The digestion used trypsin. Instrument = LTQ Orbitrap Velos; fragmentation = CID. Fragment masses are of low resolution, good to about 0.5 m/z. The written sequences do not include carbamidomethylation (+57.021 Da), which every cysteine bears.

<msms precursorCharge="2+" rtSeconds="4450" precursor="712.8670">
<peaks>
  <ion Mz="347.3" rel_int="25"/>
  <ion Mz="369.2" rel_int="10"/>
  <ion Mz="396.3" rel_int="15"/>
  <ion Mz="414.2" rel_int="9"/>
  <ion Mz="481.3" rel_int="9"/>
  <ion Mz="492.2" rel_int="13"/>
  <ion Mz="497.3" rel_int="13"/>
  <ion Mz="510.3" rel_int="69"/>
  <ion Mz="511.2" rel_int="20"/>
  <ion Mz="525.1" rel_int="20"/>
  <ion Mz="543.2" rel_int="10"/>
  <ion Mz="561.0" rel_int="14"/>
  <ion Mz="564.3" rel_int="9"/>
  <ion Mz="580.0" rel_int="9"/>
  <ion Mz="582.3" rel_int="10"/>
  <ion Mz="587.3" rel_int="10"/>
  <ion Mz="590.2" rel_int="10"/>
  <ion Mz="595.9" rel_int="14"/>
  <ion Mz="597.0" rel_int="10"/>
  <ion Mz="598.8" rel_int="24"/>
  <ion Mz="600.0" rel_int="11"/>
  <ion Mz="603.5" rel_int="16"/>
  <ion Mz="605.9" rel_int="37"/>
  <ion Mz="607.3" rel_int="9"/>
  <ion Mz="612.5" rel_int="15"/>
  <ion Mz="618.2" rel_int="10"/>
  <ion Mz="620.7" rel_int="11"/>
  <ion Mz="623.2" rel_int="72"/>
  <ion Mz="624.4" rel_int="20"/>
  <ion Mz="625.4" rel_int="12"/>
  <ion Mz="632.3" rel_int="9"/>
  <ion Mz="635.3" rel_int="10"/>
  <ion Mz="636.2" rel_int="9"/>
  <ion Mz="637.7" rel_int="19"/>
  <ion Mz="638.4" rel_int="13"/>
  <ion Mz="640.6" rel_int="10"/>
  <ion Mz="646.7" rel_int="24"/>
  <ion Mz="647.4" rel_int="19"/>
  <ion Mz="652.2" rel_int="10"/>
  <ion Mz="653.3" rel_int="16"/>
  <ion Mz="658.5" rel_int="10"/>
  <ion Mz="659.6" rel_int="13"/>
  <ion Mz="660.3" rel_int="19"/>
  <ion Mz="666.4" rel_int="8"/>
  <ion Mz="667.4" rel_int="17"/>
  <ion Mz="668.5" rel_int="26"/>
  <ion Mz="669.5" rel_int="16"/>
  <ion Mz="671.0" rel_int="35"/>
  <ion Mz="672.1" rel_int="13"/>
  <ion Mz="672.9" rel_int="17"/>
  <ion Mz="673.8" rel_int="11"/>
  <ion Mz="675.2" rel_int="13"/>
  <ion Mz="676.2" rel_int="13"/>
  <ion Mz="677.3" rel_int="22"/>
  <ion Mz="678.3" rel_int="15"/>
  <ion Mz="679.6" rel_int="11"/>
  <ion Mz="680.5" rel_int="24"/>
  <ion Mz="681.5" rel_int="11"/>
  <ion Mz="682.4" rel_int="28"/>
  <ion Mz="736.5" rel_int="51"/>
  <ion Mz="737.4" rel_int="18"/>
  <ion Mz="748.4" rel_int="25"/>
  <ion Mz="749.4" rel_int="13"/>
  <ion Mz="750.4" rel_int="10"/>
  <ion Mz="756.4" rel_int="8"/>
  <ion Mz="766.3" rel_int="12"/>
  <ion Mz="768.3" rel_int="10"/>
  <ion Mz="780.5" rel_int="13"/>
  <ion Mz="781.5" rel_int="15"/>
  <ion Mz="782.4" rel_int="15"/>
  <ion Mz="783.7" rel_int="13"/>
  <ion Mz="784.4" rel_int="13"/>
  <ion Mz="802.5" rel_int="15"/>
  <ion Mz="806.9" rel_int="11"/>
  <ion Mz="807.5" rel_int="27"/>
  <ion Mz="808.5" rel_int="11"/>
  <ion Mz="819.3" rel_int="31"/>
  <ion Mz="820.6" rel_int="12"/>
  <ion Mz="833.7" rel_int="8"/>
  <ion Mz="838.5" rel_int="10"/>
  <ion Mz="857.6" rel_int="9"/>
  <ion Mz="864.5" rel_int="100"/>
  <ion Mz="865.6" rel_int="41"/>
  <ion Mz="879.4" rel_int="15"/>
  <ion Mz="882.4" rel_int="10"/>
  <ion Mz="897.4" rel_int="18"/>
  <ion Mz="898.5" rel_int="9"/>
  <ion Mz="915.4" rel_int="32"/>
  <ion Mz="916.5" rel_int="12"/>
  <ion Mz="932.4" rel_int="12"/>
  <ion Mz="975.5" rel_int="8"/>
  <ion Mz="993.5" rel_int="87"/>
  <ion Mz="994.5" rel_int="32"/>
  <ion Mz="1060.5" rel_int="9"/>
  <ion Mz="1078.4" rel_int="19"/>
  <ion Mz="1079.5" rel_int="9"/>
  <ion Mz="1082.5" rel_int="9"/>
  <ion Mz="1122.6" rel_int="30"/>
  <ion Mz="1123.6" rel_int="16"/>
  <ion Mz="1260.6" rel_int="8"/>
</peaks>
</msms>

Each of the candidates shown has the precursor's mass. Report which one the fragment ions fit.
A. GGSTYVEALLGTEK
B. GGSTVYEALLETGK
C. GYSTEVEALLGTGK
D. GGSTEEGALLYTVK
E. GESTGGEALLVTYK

Candidate D, GGSTEEGALLYTVK. Matched b and y fragment ions: 3 for A, 3 for B, 3 for C, 15 for D and 9 for E.

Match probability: 99%
Ion assignments:
* 347.3 = y3
* 510.3 = y4
* 623.2 = y5
* 736.5 = y6
* 807.5 = y7
* 864.5 = y8
* 993.5 = y9
* 1122.6 = y10
* 612.5 = y11^2
* 618.2 = b7
* 915.4 = b10
* 1078.4 = b11
* 492.2 = y4-H2O
* 975.5 = y9-H2O
* 414.2 = b5-H2O
* 543.2 = b6-H2O
* 1060.5 = b11-H2O
* 1260.6 = b13-H2O
* 511.2 = y4 M+1
* 624.4 = y5 M+1
* 737.4 = y6 M+1
* 808.5 = y7 M+1
* 865.6 = y8 M+1
* 916.5 = b10 M+1
* 994.5 = y9 M+1
* 1079.5 = b11 M+1
* 1123.6 = y10 M+1